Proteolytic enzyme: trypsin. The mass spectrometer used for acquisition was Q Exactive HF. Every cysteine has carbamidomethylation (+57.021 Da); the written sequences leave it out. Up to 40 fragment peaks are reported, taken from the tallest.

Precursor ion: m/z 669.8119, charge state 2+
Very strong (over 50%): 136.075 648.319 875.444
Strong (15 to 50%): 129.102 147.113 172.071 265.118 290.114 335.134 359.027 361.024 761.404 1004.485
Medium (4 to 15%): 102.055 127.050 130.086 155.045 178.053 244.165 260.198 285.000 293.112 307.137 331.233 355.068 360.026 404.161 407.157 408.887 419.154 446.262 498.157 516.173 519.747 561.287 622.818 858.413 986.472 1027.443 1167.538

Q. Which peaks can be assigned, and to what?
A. 102.055 (immonium E); 129.102 (y1-H2O+); 130.086 (y1-NH3+); 136.075 (immonium Y); 147.113 (y1+); 155.045 (b2-NH3+); 172.071 (b2+); 260.198 (y2+); 265.118 (YE-CO internal); 293.112 (YE internal); 307.137 (a3+); 331.233 (y3+); 335.134 (b3+); 407.157 (NYE internal); 446.262 (y4+); 561.287 (y5+); 648.319 (y6+); 761.404 (y7+); 858.413 (y8-NH3+); 875.444 (y8+); 986.472 (y9-H2O+); 1004.485 (y9+); 1167.538 (y10+)

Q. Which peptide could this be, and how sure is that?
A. GNYENLSDDALK (99%)

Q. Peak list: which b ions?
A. b2 and b3.

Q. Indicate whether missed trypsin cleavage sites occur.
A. Zero missed sites.

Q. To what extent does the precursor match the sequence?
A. Calculation gives m/z 669.8122, hence an error of -0.5 ppm.

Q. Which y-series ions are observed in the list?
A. y1, y2, y3, y4, y5, y6, y7, y8, y9 and y10.